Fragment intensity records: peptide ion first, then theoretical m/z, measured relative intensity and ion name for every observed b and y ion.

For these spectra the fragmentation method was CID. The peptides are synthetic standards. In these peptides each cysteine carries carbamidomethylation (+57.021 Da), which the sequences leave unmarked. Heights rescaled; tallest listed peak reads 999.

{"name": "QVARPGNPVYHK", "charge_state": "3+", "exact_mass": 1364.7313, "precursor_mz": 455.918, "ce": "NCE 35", "mz_array": [147.113, 224.121, 228.134, 228.140, 276.666, 284.172, 299.171, 322.182, 362.198, 379.203, 407.714, 410.725, 447.235, 456.240, 460.259, 534.291, 541.791, 546.303, 552.325, 569.809, 609.347, 610.320, 619.344, 643.356, 723.390, 757.399, 814.421, 820.442, 911.473], "intensity_array": [73, 25, 97, 97, 16, 30, 11, 683, 33, 108, 146, 8, 662, 123, 14, 165, 36, 120, 999, 976, 264, 228, 154, 381, 14, 23, 8, 4, 16], "annotation": ["y1", "y3(2+)", "b2", "b4(2+)", "b5(2+)", "y2", "b3", "y5(2+)", "b7(2+)", "y6(2+)", "y7(2+)", "b8(2+)", "y3", "y8(2+)", "b9(2+)", "y9(2+)", "b10(2+)", "y4", "b5", "y10(2+)", "b6", "b11(2+)", "y11(2+)", "y5", "b7", "y6", "y7", "b8", "y8"]}

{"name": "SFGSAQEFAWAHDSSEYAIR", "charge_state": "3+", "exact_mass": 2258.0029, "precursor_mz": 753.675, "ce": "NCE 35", "mz_array": [235.108, 288.203, 292.129, 326.177, 359.240, 379.161, 413.209, 450.198, 522.303, 539.252, 574.770, 578.257, 651.346, 660.294, 667.810, 703.328, 707.299, 717.807, 738.378, 761.323, 776.863, 825.410, 841.384, 854.368, 869.361, 905.413, 925.405, 940.932, 950.892, 984.448, 986.411, 1012.958, 1042.953, 1077.496, 1111.484, 1148.533, 1182.521, 1319.580, 1334.612, 1405.650, 1552.718, 1681.760], "intensity_array": [27, 4, 11, 6, 6, 14, 3, 9, 12, 26, 24, 12, 14, 11, 47, 54, 17, 6, 14, 1, 85, 15, 115, 8, 11, 159, 11, 198, 4, 111, 6, 999, 8, 13, 5, 9, 3, 1, 3, 1, 1, 1], "annotation": ["b2", "y2", "b3", "y5(2+)", "y3", "b4", "y7(2+)", "b5", "y4", "y9(2+)", "y10(2+)", "b6", "y5", "b12(2+)", "y11(2+)", "y12(2+)", "b7", "b13(2+)", "y6", "b14(2+)", "y13(2+)", "y7", "y14(2+)", "b8", "b16(2+)", "y15(2+)", "b9", "y16(2+)", "b17(2+)", "y17(2+)", "b18(2+)", "y18(2+)", "b19(2+)", "y9", "b10", "y10", "b11", "b12", "y11", "y12", "y13", "y14"]}

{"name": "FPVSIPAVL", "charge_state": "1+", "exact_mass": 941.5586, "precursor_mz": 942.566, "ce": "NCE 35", "mz_array": [302.207, 344.197, 399.260, 431.229, 512.344, 544.313, 599.376, 641.366, 698.445, 712.403, 795.497, 811.471], "intensity_array": [4, 96, 632, 63, 78, 999, 57, 14, 106, 120, 22, 671], "annotation": ["y3", "b3", "y4", "b4", "y5", "b5", "y6", "b6", "y7", "b7", "y8", "b8"]}

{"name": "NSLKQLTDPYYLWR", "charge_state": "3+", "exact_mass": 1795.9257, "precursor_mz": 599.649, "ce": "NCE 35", "mz_array": [175.119, 181.103, 202.082, 286.164, 315.166, 319.176, 342.706, 361.198, 393.229, 400.708, 443.261, 449.235, 450.743, 474.282, 499.269, 506.748, 557.272, 571.320, 580.801, 613.814, 637.346, 662.333, 677.843, 684.404, 718.875, 741.891, 785.452, 798.433, 800.409, 811.914, 841.949, 897.462, 900.479, 997.531, 1012.489, 1113.536, 1160.595, 1323.658, 1436.742], "intensity_array": [7, 1, 48, 3, 83, 27, 27, 186, 135, 9, 54, 999, 239, 222, 126, 228, 81, 104, 227, 6, 350, 186, 22, 90, 153, 242, 165, 332, 118, 49, 21, 400, 543, 6, 139, 13, 19, 3, 1], "annotation": ["y1", "y2(2+)", "b2", "b5(2+)", "b3", "y4(2+)", "b6(2+)", "y2", "b7(2+)", "y5(2+)", "b4", "y6(2+)", "b8(2+)", "y3", "b9(2+)", "y7(2+)", "y8(2+)", "b5", "b10(2+)", "y9(2+)", "y4", "b11(2+)", "y10(2+)", "b6", "b12(2+)", "y11(2+)", "b7", "y12(2+)", "y5", "b13(2+)", "y13(2+)", "y6", "b8", "b9", "y7", "y8", "b10", "b11", "b12"]}

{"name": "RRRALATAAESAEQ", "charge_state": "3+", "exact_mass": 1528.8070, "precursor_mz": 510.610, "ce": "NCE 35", "mz_array": [147.076, 157.108, 235.159, 276.119, 313.210, 327.220, 347.156, 362.738, 413.262, 434.188, 448.780, 469.311, 484.299, 540.348, 548.820, 563.231, 592.336, 627.855, 634.268, 653.432, 687.360, 692.376, 705.305, 724.469, 806.353, 877.390, 990.474, 1061.511, 1217.612], "intensity_array": [34, 1, 1, 25, 2, 2, 4, 5, 70, 15, 12, 4, 44, 24, 194, 2, 68, 555, 2, 1, 1, 999, 1, 1, 1, 1, 1, 1, 1], "annotation": ["y1", "b2(2+)", "b3(2+)", "y2", "b2", "b5(2+)", "y3", "b6(2+)", "b7(2+)", "y4", "b8(2+)", "b3", "b9(2+)", "b4", "b10(2+)", "y5", "b11(2+)", "b12(2+)", "y6", "b5", "y13(2+)", "b13(2+)", "y7", "b6", "y8", "y9", "y10", "y11", "y12"]}